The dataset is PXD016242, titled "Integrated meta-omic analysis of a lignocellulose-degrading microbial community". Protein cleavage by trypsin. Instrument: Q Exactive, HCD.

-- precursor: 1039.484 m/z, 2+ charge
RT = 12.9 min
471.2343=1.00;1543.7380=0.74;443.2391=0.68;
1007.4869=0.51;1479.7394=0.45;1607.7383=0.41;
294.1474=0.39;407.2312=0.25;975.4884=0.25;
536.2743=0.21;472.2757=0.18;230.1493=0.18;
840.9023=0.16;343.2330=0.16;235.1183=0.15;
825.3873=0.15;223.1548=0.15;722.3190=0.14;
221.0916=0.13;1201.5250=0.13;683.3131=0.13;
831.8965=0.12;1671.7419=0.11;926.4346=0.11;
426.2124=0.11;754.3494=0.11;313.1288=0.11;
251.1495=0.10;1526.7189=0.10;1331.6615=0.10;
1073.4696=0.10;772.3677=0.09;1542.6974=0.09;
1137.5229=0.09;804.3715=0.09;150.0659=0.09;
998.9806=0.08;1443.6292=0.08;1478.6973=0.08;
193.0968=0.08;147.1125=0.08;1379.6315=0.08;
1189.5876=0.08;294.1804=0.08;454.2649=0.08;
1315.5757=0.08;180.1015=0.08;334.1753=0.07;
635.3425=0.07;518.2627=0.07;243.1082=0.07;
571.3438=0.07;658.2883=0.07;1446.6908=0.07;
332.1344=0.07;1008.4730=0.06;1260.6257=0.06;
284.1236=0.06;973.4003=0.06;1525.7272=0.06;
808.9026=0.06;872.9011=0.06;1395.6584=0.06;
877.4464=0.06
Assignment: GYIHPDAATM(+15.99)QNQVELM(+15.99)K
How sure: 99%
Modifications: oxidation on M10 and oxidation on M17
Backbone bonds with an ion: 15 of 17
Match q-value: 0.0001
Organism: Thermoclostridium stercorarium
Observed mass: 2076.953 Da
Annotated peaks:
147.1125	y1 +K
294.1474	y2 +M(+15.99)
407.2312	y3 +L
536.2743	y4 +E
635.3425	y5 +V
877.4464	y7 +NQ
1395.6584	y12
1607.7383	y14 +PD
804.3715	y14^2+
872.9011	y15^2+ +H
221.0916	b2 +GY
334.1753	b3 +I
471.2343	b4 +H
683.3131	b6 +PD
754.3494	b7 +A
825.3873	b8 +A
926.4346	b9 +T
1073.4696	b10 +M(+15.99)
1201.5250	b11 +Q
1315.5757	b12 +N
658.2883	b12^2+
1443.6292	b13 +Q
722.3190	b13^2+
1542.6974	b14 +V
1671.7419	b15 +E
230.1493	y2-64
343.2330	y3-64
472.2757	y4-64
518.2627	y4-18
571.3438	y5-64
1189.5876	y10-64
1260.6257	y11-64
1331.6615	y12-64
1446.6908	y13-64
1543.7380	y14-64
772.3677	y14-64^2+
840.9023	y15-64^2+
1137.5229	b11-64
1379.6315	b13-64
1478.6973	b14-64
193.0968	a2
443.2391	a4
1007.4869	precursor-64^2+
223.1548	int. IH-28
235.1183	int. HP
243.1082	int. QN
251.1495	int. IH
284.1236	int. PDA